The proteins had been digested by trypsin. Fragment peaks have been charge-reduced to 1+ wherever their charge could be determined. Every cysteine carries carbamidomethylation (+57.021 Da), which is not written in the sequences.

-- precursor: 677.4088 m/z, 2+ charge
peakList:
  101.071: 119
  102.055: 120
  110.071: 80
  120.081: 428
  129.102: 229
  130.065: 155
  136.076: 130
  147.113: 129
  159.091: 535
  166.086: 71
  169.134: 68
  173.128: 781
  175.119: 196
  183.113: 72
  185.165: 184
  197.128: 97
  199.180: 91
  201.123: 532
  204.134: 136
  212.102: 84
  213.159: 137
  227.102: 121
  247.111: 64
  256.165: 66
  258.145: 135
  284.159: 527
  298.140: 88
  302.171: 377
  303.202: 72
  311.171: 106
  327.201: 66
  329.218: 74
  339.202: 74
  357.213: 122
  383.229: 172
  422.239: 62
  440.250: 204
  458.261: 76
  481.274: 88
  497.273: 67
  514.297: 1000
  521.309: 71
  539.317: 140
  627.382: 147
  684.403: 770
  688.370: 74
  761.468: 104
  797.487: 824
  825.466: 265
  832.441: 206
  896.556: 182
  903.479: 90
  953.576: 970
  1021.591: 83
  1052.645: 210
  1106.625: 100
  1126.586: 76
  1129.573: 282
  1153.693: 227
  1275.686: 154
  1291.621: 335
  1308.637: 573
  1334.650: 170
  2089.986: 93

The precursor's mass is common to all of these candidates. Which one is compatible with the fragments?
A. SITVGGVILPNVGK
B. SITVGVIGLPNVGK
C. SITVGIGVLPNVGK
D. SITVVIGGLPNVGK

Option: B; peptide: SITVGVIGLPNVGK. Matches among the b and y ions: 12 for A, 14 for B, 12 for C and 11 for D.

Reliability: 99%
Interpreted peaks:
129.10  y1-H2O
147.11  y1
173.13  a2
183.11  b2-H2O
185.17  int(VI-CO)
201.12  b2
204.13  y2
212.10  int(PN)
213.16  int(VI)
256.17  int(VGV)
258.15  int(TVG)
284.16  b3-H2O
302.17  b3
303.20  y3
311.17  int(PNV)
327.20  int(GVIG)
357.21  int(TVGV)
383.23  b4-H2O
440.25  b5-H2O
458.26  b5
497.27  y5-NH3
514.30  y5
539.32  b6-H2O
627.38  y6
684.40  y7
797.49  y8
896.56  y9
953.58  y10
1052.65  y11
1153.69  y12